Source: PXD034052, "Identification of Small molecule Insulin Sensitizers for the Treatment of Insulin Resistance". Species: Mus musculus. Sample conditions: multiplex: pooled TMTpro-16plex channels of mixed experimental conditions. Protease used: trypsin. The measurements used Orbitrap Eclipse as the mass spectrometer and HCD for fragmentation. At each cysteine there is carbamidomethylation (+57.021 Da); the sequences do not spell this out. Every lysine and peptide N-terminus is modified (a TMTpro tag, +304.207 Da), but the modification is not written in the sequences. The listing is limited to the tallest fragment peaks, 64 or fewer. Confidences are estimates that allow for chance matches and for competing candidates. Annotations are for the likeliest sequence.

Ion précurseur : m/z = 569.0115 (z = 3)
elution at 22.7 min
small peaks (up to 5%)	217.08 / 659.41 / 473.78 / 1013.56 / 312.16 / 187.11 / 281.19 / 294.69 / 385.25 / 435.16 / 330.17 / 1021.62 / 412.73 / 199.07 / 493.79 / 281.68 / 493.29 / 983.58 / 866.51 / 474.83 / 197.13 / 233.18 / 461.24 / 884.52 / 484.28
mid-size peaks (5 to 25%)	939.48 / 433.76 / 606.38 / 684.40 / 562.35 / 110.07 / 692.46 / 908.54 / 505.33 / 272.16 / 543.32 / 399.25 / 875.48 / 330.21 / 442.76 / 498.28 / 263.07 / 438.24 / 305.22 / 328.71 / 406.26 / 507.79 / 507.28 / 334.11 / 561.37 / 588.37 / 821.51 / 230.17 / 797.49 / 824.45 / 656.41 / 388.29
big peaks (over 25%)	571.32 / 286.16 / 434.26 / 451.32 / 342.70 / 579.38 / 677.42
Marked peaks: 571.32 (b2); 286.16 (b2++); 434.26 (b1); 451.32 (y1); 342.70 (b3++); 579.38 (y2); 433.76 (b5-H2O++); 684.40 (b3); 562.35 (y2-NH3); 110.07 (imm H); 692.46 (y3); 908.54 (y5); 543.32 (a2); 399.25 (b4++); 442.76 (b5++); 498.28 (b6-H2O++); 305.22 (whole tag); 406.26 (a1); 507.79 (b6++ 13C); 507.28 (b6++); 561.37 (y2-H2O); 821.51 (y4); 797.49 (b4); 656.41 (a3); 217.08 (int SE); 1013.56 (b6); 312.16 (int LSE-H2O); 330.17 (int LSE); 1021.62 (y6); 199.07 (int SE-H2O); 281.68 (y2-NH3++); 866.51 (b5-H2O); 884.52 (b5)
Ranking:
- EHLLSEIQK (0.99)
Chemical formula: C64[13C]14H131N15[15N]4O22
Error: +3.5 ppm
Intensity explained: 72%
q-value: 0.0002
Source protein: PAS domain-containing serine/threonine-protein kinase (Pask, Q8CEE6)